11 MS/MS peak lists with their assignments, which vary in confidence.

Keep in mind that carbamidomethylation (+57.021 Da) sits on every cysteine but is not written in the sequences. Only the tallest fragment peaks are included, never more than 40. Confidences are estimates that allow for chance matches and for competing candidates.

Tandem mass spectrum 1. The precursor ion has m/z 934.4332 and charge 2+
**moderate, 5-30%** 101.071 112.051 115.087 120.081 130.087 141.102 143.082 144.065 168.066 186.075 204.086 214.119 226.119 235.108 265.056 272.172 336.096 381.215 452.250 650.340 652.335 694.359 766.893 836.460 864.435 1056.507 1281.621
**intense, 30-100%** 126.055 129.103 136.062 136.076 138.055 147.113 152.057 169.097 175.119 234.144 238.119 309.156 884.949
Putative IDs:
1. S[Phospho]PAPGTQQQIQAEAFSK (90%)
Error: +0.3 ppm
Backbone bonds with an ion: 7 of 16
Observed mass: 1866.852 Da
Order taken from the database: S1-P2, P4-Q11, A12-E13
Ion assignments: 147.113 [y1], 234.144 [y2], 381.215 [y3], 452.250 [y4], 652.335 [y6], 766.893 [y14^2], 265.056 [b2], 336.096 [b3], 129.103 [y1-18], 130.087 [y1-17], 238.119 [b3-98], 226.119 [int APG], 101.071 [Q immonium], 120.081 [F immonium]

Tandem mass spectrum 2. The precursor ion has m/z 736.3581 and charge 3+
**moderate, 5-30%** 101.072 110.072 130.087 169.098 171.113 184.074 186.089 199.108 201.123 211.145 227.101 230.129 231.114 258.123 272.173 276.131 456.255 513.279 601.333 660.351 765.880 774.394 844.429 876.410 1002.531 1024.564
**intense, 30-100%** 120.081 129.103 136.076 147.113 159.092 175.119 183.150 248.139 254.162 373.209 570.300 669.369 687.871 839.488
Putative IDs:
1. RPGSAYSSS[Phospho]PLGQGLVGGPPSR (40%)
2. RPGSAYSS[Phospho]SPLGQGLVGGPPSR (15%)
3. RPGS[Phospho]AYSSSPLGQGLVGGPPSR (15%)
4. RPGSAY[Phospho]SSSPLGQGLVGGPPSR (10%)
Observed mass: 2206.052 Da
Ion assignments, taking the likeliest candidate: 175.119 [y1], 456.255 [y4], 513.279 [y5], 570.300 [y6], 669.369 [y7], 1024.564 [y11], 254.162 [b2], 876.410 [b18^2], 248.139 [y5-18^2], 101.072 [Q immonium], 136.076 [Y immonium]

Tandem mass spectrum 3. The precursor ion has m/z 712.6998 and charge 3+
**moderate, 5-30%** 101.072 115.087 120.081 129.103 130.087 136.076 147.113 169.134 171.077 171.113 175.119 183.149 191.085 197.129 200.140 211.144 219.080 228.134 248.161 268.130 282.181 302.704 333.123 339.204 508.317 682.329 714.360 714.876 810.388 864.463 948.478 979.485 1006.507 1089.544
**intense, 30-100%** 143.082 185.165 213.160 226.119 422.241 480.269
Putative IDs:
1. IVSTPLPQLT[Phospho]PVQSDPHAR (85%)
Error: -0.0 ppm
Backbone bonds with an ion: 6 of 18
Observed mass: 2135.078 Da
Order taken from the database: I1-V2, S3-T10, P11-V12, S14-D15, P16-A18
Ion assignments: 175.119 [y1], 480.269 [y4], 682.329 [y6], 810.388 [y7], 1006.507 [y9], 213.160 [b2], 1089.544 [y10-98], 282.181 [b3-18], 185.165 [a2], 169.134 [int PV-28], 183.149 [int PL-28], 197.129 [int PV], 200.140 [int VQ-28], 211.144 [int PL], 226.119 [int PQ], 228.134 [int VQ], 339.204 [int LPQ], 101.072 [Q immonium]

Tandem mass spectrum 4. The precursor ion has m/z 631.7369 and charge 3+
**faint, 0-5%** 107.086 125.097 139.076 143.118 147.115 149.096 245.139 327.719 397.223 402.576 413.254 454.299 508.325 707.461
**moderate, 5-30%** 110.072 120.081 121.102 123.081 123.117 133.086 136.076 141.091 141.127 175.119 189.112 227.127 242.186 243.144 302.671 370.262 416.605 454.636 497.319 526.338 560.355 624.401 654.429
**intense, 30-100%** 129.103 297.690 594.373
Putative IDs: no peptide assigned
Observed mass: 1892.189 Da

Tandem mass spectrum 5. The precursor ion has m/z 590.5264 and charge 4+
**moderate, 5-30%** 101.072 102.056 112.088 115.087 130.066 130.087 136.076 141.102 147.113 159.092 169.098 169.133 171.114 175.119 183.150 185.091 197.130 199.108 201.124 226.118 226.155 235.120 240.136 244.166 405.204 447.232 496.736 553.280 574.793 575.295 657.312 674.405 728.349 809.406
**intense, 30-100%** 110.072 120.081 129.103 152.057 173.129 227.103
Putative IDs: none found
Observed mass: 2358.076 Da

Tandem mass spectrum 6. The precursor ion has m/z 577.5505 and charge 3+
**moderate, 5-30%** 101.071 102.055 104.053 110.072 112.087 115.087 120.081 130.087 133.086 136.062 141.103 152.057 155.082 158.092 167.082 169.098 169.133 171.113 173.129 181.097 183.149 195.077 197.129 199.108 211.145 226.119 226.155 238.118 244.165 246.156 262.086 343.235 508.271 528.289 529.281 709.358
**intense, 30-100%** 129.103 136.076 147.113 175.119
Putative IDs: not identified
Observed mass: 1729.630 Da

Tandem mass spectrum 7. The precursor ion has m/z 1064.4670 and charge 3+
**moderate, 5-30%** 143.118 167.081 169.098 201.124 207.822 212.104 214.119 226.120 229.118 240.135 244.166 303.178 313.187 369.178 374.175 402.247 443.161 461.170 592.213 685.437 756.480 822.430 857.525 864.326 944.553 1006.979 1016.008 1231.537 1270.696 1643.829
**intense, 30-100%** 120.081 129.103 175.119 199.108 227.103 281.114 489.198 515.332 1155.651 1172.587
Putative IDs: unassigned
Observed mass: 3190.379 Da

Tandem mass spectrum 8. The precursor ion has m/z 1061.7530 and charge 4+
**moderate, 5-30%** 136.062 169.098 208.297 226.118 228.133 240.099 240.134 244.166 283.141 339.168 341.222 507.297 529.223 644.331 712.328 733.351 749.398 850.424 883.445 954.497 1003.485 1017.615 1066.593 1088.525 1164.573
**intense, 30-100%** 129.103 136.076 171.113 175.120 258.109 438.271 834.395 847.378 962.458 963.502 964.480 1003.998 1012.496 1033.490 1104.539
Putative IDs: unassigned
Observed mass: 4242.983 Da

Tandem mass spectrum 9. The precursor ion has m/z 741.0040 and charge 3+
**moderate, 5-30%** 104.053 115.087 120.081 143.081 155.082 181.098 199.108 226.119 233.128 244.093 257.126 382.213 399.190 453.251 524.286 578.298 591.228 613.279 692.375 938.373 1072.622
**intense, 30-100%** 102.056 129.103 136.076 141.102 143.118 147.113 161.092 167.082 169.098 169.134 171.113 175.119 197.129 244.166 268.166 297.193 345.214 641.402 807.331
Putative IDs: no confident match
Observed mass: 2219.990 Da

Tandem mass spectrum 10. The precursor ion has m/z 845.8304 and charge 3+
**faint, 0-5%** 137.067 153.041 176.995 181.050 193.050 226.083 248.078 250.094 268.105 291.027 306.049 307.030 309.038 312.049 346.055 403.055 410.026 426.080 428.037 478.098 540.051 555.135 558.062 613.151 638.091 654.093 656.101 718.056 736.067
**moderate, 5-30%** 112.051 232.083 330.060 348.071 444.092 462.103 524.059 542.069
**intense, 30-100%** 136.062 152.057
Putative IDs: no confident match
Observed mass: 2534.469 Da

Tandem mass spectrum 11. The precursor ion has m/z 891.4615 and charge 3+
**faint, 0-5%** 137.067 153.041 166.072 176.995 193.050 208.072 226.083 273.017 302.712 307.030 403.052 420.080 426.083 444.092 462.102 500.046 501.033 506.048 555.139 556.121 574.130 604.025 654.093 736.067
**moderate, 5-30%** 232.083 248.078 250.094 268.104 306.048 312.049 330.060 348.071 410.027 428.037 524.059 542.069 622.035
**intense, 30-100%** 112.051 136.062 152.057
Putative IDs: not identified
Observed mass: 2671.363 Da

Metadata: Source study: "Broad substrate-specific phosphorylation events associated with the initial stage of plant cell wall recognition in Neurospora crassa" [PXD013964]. Species: Neurospora crassa. Protease used: trypsin. Acquisition instrument: Q Exactive.